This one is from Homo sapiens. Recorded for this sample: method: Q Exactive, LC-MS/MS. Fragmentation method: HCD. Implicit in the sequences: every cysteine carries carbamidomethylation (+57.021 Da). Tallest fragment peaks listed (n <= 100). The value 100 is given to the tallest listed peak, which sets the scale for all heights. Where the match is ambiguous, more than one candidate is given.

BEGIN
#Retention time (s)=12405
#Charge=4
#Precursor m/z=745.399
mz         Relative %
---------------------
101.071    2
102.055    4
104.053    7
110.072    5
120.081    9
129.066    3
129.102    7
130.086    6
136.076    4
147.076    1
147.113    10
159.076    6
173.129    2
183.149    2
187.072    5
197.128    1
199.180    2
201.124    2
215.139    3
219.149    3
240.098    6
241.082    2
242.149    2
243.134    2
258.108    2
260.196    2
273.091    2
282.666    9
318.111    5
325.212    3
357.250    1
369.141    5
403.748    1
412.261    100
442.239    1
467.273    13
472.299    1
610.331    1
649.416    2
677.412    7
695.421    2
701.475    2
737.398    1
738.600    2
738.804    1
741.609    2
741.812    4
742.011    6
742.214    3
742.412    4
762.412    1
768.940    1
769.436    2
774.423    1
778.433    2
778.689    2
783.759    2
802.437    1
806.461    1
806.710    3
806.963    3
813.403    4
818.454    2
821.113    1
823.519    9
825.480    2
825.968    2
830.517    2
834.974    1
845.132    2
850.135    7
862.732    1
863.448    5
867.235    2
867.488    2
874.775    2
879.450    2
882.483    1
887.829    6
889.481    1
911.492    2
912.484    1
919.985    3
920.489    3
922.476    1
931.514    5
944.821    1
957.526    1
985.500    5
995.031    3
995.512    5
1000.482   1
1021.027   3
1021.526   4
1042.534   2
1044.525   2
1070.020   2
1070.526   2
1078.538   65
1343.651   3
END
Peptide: DAMISIRQEIADIEEGRIDPRVNPLK [90%]
PTMs: none | Calculated monoisotopic mass: 2977.5655 Da | Share of listed intensity explained: 66% | Cleavages seen: 12 of 25 | Neutral mass: 2977.567 Da
Ions assigned:
101.07  immonium Q
102.06  immonium E
104.05  immonium M
129.10  y1-H2O
130.09  y1-NH3
147.11  y1
159.08  a2
173.13  int IS-CO
187.07  b2
201.12  int IS
215.14  int EI-CO
240.10  int QE-H2O
243.13  int EI
258.11  int QE
260.20  y2
318.11  b3
357.25  y3
403.75  y7-NH3++
412.26  y7++
442.24  int GRID
467.27  int PRVN
677.41  int PRVNPL
818.45  y14++
821.11  y21+++
823.52  y7
850.14  y22+++
874.78  b23+++
887.83  y23+++
911.49  y16++
931.51  y24+++
944.82  b25+++
1021.03  b18++
1021.53  b18++ 13C
1044.53  b9
1070.02  b19-NH3++
1070.53  b19-NH3++ 13C
1078.54  b19++
1343.65  b12